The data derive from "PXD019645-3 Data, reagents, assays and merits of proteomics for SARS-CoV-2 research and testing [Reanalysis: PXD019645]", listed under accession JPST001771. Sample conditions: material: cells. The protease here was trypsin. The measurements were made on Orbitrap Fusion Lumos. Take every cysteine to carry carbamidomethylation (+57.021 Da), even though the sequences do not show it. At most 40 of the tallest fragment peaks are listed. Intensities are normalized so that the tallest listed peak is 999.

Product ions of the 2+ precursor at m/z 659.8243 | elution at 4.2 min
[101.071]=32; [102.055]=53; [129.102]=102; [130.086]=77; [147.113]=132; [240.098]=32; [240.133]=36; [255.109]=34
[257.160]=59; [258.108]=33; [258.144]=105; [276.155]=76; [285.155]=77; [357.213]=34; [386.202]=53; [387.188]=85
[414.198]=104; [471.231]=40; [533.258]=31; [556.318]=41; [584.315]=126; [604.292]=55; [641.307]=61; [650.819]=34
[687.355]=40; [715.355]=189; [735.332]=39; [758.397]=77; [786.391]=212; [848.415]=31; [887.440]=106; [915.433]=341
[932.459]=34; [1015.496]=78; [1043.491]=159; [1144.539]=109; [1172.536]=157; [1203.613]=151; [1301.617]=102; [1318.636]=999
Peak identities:
- 147.113: y1+ +K
- 276.155: y2+ +E
- 533.258: y4+ +EQ
- 604.292: y5+ +A
- 735.332: y6+ +M
- 848.415: y7+ +L
- 1203.613: y10+ +RAQ
- 471.231: b4+
- 584.315: b5+ +L
- 715.355: b6+ +M
- 786.391: b7+ +A
- 915.433: b8+ +E
- 1043.491: b9+ +Q
- 1172.536: b10+ +E
- 129.102: y1-H2O+
- 130.086: y1-NH3+
- 258.144: y2-H2O+
- 386.202: y3-H2O+
- 387.188: y3-NH3+
- 255.109: b2-NH3+
- 556.318: a5+
- 687.355: a6+
- 758.397: a7+
- 887.440: a8+
- 1015.496: a9+
- 1144.539: a10+
- 650.819: precursor-H2O++
- 1318.636: precursor+
- 240.098: internal EQ-H2O
- 258.108: internal EQ
- 101.071: Imm-Q
- 102.055: Imm-E
Ranking: {"DRAQLMAEQEK": "firm, 99%"}
Calculated mass: 1317.6347 Da
Bonds covered: 8 of 10
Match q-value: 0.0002
Residues the ladder does not order: R2-Q4